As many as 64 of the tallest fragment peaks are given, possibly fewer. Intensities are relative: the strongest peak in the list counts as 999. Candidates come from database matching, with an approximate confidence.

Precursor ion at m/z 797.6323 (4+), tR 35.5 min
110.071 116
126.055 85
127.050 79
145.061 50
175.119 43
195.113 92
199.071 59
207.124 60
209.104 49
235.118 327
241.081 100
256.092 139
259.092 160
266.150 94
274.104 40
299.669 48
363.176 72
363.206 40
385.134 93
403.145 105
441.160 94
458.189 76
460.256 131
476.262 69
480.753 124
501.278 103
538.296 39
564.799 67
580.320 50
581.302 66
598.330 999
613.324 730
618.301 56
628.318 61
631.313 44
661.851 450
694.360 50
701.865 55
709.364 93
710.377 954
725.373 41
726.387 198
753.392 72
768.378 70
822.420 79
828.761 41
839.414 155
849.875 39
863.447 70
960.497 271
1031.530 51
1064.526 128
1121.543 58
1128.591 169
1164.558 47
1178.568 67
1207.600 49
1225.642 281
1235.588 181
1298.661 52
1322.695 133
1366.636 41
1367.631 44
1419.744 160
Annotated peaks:
y_1+ +R 175.12
y_5+ 501.28
y_6+ +P 598.33
y_6++ 299.67
y_7+ +Q 726.39
y_8+ +H 863.45
y_9+ +P 960.50
y_9++ 480.75
y_10+ +A 1031.53
y_11+ +P 1128.59
y_11++ 564.80
y_12+ +P 1225.64
y_12++ 613.32
y_13+ +P 1322.70
y_13++ 661.85
y_14+ +P 1419.74
y_14++ 710.38
y_22+++ 753.39
b_2+ +GS 145.06
b_3+ +E 274.10
b_4+ +E 403.15
y_6-H2O+ 580.32
y_6-NH3+ 581.30
y_7-NH3+ 709.36
y_14-NH3++ 701.87
b_2-H2O+ 127.05
b_3-H2O+ 256.09
b_4-H2O+ 385.13
internal-PP 195.11
internal-PH-CO 207.12
internal-HA 209.10
internal-PH 235.12
internal-EE-H2O 241.08
internal-EE 259.09
internal-APP 266.15
internal-PHQ 363.18
internal-PPPPA 460.26
internal-PPAPHQ 628.32
Imm-H 110.07
Potential peptides: {"GSEEMGGGPGAPHEGPLHAPPPPAPHQPPAASR": 0.90}
Modified residues: none
Theoretical neutral mass: 3186.5054 Da
Matched intensity: 80%
Bonds covered: 15 of 32
Source protein: Tumor necrosis factor ligand superfamily member 11 (TNFSF11, O14788)
Residues: 14-46
Residues whose order the peaks leave open: G1-S2, M5-A11, P12-A19, P29-S32

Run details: Sample origin: Homo sapiens. The protease here was trypsin. How were the ions fragmented? By HCD.